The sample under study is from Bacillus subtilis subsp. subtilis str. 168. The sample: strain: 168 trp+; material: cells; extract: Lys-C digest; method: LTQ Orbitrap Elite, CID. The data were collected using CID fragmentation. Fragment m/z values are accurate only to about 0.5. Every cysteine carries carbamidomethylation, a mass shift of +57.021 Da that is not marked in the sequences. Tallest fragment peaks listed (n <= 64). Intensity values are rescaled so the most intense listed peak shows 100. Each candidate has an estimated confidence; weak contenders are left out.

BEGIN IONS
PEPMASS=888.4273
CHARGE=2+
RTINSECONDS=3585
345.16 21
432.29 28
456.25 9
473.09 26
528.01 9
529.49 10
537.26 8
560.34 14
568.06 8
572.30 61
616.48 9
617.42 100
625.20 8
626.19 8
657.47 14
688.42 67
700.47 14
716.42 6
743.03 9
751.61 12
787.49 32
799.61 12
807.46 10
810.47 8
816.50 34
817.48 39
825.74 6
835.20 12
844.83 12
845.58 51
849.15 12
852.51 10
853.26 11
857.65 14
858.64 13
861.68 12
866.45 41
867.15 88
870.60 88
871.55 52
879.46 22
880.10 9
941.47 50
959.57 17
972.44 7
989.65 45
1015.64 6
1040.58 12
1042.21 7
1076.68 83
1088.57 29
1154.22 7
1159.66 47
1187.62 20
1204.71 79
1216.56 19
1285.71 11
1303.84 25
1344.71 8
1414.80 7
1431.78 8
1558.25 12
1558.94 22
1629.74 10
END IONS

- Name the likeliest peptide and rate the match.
  1. [Carbamyl]-TEAQVQSTAEAGQDVAK - fairly confident, 90%

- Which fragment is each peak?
  * 345.16 = b3
* 432.29 = y4
* 456.25 = b4-NH3
* 473.09 = b4
* 560.34 = y5
* 572.30 = b5
* 617.42 = y6
* 688.42 = y7
* 700.47 = b6
* 716.42 = y14++
* 787.49 = b7
* 816.50 = y16++
* 817.48 = y8
* 879.46 = parent-H2O++
* 941.47 = b9-H2O
* 959.57 = b9
* 972.44 = y10-NH3
* 989.65 = y10
* 1076.68 = y11
* 1088.57 = b10
* 1159.66 = b11
* 1187.62 = y12-NH3
* 1204.71 = y12
* 1216.56 = b12
* 1285.71 = y13-H2O
* 1303.84 = y13
* 1344.71 = b13
* 1414.80 = y14-NH3
* 1431.78 = y14
* 1558.94 = b15
* 1629.74 = b16

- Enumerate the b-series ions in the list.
  b3, b4, b5, b6, b7, b9, b10, b11, b12, b13, b15 and b16.

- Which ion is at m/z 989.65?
  mz=989.65; ion=y10; description=the last 10 residues (TAEAGQDVAK), charge 1+